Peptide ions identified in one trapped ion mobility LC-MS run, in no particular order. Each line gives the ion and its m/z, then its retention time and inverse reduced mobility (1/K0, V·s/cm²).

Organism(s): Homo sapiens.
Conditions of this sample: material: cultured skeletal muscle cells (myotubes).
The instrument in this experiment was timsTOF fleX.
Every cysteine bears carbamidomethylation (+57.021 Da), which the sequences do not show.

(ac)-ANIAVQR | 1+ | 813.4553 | 17.7 min | 1.196
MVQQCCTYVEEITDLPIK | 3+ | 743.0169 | 41.9 min | 0.862
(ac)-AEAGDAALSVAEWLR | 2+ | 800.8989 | 57.6 min | 1.013
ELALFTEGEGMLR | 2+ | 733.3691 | 42.8 min | 0.919
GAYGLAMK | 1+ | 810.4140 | 15.7 min | 1.195
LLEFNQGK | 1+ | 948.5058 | 18.9 min | 1.273
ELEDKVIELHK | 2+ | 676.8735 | 16.9 min | 0.922
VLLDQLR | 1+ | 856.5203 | 24.4 min | 1.233
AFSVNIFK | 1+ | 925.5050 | 32.7 min | 1.266
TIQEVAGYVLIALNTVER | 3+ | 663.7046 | 60.7 min | 0.879
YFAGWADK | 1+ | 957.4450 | 20.9 min | 1.272
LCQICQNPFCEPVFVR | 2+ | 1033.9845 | 39.0 min | 1.052
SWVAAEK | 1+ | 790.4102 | 11.1 min | 1.161
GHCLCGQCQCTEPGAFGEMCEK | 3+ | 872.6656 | 19.0 min | 0.868
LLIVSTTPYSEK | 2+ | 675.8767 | 27.8 min | 0.897
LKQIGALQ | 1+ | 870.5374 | 15.5 min | 1.237
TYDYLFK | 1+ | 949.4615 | 25.8 min | 1.268
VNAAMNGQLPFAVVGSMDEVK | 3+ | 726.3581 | 45.7 min | 0.907